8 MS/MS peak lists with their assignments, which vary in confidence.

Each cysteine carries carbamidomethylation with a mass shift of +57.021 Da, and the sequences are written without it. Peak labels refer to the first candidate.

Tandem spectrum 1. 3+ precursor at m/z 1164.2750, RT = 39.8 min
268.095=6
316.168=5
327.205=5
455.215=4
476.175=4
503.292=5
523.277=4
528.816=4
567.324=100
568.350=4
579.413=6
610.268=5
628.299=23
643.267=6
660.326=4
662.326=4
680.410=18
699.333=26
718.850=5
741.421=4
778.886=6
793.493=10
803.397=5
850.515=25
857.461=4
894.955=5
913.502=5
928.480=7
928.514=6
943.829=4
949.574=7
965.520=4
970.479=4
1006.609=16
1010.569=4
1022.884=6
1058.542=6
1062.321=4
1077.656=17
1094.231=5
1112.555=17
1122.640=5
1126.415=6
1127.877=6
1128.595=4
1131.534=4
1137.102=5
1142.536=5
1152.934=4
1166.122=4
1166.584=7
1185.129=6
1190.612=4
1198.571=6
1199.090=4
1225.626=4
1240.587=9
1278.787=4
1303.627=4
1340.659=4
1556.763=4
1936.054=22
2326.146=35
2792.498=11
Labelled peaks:
567.324 y5
680.410 y6
793.493 y7
850.515 y8
949.574 y9
1006.609 y10
1077.656 y11
1936.054 y21
2792.498 y31
628.299 b6
699.333 b7
327.205 internal GVGL
Peptide matches:
* LEDQAAAPSSGGLGSLTPSAAGSTSSLAGVGLLPPTPR, probability 0.90
Modifications: none; Formula: C149H248N42O54; Calculated mass: 3489.7951 Da; Species: Mus musculus

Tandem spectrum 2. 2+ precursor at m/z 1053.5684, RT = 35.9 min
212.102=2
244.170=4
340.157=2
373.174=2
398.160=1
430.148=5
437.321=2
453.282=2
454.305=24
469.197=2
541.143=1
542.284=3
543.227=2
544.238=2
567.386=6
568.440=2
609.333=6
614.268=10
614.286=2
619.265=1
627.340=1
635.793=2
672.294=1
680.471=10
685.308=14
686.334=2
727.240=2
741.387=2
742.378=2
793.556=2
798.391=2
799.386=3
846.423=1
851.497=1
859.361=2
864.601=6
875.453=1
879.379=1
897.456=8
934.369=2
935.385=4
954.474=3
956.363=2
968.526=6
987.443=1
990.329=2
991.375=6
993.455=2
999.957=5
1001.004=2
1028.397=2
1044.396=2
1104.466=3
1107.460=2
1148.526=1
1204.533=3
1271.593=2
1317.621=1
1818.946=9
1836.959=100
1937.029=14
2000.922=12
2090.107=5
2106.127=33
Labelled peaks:
244.170 y2
454.305 y4
567.386 y5
680.471 y6
793.556 y7
864.601 y8
1836.959 y16
968.526 y17^2
609.333 b6
1818.946 y16-H2O
2106.127 precursor
212.102 internal PN
Peptide matches:
* AVVPNQECDTQAILLPLPK, probability 0.99
Modifications: only the fixed ones; Formula: C93H156N24O29S; Calculated mass: 2105.1191 Da; Species: Mus musculus

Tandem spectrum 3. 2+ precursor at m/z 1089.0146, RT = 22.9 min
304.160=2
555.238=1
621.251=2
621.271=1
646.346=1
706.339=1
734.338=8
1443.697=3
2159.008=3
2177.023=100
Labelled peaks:
304.160 y2
646.346 y5
1443.697 y12
621.251 b6
734.338 b7
706.339 a7
2177.023 precursor
Peptide matches:
* YPSGSEIPVVEDEEKVDER, probability 0.60

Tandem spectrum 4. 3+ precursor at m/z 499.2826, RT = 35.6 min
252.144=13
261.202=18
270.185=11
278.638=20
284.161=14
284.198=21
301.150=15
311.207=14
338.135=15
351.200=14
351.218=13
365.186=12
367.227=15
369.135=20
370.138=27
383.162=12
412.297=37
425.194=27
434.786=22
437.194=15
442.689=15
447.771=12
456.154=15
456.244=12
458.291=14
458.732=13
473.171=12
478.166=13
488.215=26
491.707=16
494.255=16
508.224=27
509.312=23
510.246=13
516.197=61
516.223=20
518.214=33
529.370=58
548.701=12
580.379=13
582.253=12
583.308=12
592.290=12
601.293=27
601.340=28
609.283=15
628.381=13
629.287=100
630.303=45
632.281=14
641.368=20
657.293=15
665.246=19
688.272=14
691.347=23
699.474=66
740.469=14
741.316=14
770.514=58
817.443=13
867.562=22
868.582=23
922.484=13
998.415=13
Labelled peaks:
529.370 y5
699.474 y7
770.514 y8
867.562 y9
369.135 b3
516.197 b4
629.287 b5
601.293 a5
284.198 internal IVA
Peptide matches:
* AHCFLPAGIVAVLK, probability 0.90
Modifications: only the fixed ones; Formula: C70H114N18O16S; Calculated mass: 1494.8381 Da; Species: Mus musculus

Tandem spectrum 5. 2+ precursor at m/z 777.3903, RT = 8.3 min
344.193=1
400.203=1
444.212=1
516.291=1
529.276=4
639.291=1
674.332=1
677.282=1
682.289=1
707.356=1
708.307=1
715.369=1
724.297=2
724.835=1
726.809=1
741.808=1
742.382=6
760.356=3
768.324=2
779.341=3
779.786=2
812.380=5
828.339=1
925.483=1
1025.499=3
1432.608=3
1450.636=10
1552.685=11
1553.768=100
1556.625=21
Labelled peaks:
516.291 y4
742.382 y6
1025.499 y9
529.276 b4
812.380 b7
1553.768 precursor
Peptide matches:
* RKEDPADPEVNQR, probability 0.90
Modifications: none; Formula: C63H104N22O24; Calculated mass: 1552.7594 Da; Species: Mus musculus

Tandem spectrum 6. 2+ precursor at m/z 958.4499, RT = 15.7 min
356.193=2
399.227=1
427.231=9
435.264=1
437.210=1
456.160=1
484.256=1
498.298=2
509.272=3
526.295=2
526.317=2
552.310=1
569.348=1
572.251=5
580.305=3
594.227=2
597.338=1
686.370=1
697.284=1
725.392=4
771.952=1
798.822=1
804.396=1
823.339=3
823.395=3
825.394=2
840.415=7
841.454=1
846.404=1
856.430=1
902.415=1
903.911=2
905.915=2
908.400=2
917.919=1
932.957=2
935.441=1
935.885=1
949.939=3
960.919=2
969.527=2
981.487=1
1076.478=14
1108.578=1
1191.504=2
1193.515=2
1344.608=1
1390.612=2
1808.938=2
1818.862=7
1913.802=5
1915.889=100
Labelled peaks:
594.227 y5
823.339 y7
1076.478 y10
1191.504 y11
1390.612 y13
356.193 b4
427.231 b5
526.295 b6
597.338 b7
725.392 b8
840.415 b9
509.272 b6-NH3
580.305 b7-NH3
823.395 b9-NH3
949.939 precursor-NH3^2
1915.889 precursor
Peptide matches:
* LGNAAVAQDPGVQTSGDCR, probability 0.90
Modifications: only the fixed ones; Formula: C76H126N26O30S; Calculated mass: 1914.8854 Da; Species: Mus musculus

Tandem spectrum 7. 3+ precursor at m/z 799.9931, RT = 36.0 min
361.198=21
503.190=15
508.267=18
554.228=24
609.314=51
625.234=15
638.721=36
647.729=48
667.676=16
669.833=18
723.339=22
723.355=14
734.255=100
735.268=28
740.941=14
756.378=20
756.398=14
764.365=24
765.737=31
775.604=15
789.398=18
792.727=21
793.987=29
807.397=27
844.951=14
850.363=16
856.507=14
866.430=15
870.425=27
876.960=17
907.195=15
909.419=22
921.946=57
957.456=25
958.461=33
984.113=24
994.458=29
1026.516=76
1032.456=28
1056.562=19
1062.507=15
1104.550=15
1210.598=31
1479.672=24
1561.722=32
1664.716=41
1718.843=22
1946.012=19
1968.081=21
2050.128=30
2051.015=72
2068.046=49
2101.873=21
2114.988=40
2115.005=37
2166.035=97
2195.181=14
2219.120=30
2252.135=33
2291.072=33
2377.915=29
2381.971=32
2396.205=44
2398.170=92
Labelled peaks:
361.198 y2
508.267 y3
609.314 y4
756.378 y5
870.425 y6
957.456 y7
1664.716 y13
734.255 b6
647.729 b11^2
638.721 b11-H2O^2
793.987 precursor-H2O^3
Peptide matches:
* SHSCDFPCSDTFSNFTFWR, probability 0.90
Modifications: only the fixed ones; Formula: C106H140N28O33S2; Calculated mass: 2396.9579 Da; Species: Mus musculus

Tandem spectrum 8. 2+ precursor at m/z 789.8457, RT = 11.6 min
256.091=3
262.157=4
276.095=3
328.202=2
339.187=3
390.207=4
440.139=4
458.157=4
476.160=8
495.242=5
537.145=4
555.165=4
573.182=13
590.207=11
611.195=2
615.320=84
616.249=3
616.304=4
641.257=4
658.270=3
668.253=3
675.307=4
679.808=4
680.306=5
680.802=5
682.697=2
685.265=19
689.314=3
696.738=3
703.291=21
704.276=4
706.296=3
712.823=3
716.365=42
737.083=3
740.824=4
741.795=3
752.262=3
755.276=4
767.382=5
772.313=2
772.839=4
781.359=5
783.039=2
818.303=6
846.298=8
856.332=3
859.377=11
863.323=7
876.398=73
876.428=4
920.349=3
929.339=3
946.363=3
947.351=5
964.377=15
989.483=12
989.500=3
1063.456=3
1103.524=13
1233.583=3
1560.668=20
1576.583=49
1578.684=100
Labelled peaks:
390.207 y3
615.320 y5
716.365 y6
876.398 y7
989.483 y8
495.242 y8^2
1103.524 y9
476.160 b5
590.207 b6
703.291 b7
863.323 b8
964.377 b9
859.377 y7-NH3
679.808 y12-H2O^2
680.306 y12-NH3^2
458.157 b5-H2O
573.182 b6-NH3
846.298 b8-NH3
946.363 b9-H2O
947.351 b9-NH3
1578.684 precursor
680.802 y12-NH3^2 isotope
Peptide matches:
* SDGSENLCTPQQSR, probability 0.90
Modifications: only the fixed ones; Formula: C60H99N21O27S; Calculated mass: 1577.6740 Da; Species: Mus musculus

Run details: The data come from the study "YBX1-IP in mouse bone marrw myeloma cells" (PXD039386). Derived from Mus musculus. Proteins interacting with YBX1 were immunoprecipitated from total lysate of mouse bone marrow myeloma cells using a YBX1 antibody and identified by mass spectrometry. The proteins underwent trypsin digestion. Instrument: Q Exactive HF; fragmentation: CID.